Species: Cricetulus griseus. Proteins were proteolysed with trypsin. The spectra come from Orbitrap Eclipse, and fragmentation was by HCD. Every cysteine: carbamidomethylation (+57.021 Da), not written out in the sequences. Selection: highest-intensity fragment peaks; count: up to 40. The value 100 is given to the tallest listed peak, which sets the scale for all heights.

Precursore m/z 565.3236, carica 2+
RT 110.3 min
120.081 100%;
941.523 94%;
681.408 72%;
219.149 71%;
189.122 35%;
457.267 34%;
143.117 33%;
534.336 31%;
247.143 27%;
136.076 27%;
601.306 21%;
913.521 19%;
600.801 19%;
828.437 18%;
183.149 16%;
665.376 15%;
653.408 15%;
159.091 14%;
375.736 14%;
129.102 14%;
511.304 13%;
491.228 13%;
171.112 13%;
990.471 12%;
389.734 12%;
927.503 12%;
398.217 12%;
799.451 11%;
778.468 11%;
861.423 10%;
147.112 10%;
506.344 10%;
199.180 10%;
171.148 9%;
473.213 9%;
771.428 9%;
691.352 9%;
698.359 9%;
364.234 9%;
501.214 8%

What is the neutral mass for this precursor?
1128.633 Da, where the mass equals 2 times (m/z − 1.00728).

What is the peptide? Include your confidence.
GLLLHFPYVA
Probability: 98%

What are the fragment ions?
ion	m/z
y2+	189.122
b2+	171.112
b5+	534.336
b6+	681.408
b7+	778.468
b7++	389.734
b8+	941.523
a2+	143.117
a5+	506.344
a6+	653.408
int. LLH	364.234
int. LHF	398.217
int. LLHF	511.304
imm F	120.081
imm Y	136.076

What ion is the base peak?
The annotation at m/z 120.081 is imm F, which stands for the immonium ion of phenylalanine.

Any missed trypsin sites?
Missed sites: 0.

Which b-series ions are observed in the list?
b2, b5, b6, b7 and b8.

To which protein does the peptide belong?
Amino acid transporter heavy chain SLC3A2 (A0A8C2QQ95), residues 563 to 572 (other genes whose proteins hold it: 3).